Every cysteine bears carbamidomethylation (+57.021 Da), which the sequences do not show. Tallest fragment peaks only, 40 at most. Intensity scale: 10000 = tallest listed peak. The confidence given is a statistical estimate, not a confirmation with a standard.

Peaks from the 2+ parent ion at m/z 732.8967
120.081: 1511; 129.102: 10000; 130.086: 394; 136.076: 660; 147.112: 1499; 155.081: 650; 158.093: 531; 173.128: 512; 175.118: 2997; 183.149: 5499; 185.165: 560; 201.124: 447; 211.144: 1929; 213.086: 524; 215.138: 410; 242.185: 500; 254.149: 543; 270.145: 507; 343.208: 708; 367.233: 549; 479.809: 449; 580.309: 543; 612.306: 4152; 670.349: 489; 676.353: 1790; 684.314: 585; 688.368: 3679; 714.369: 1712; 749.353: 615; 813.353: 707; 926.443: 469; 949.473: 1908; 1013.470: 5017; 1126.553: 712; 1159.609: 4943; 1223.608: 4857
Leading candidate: IKPISLEAM[Oxidation]YQR (99%)
Modified residues: oxidation on M9
Formula: C65H109N17O19S
Matched intensity: 49%
Backbone bonds with an ion: 8 of 11
Precursor neutral mass: 1463.779 Da
Peak identities: 175.118 (y1) | 684.314 (y5) | 813.353 (y6) | 926.443 (y7) | 1013.470 (y8) | 1126.553 (y9) | 1223.608 (y10) | 612.306 (y10^2) | 676.353 (y11^2) | 242.185 (b2) | 158.093 (y1-17) | 749.353 (y6-64) | 949.473 (y8-64) | 1159.609 (y10-64) | 580.309 (y10-64^2) | 136.076 (imm(Y))

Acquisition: Protease used: trypsin. Instrument: Q Exactive HF.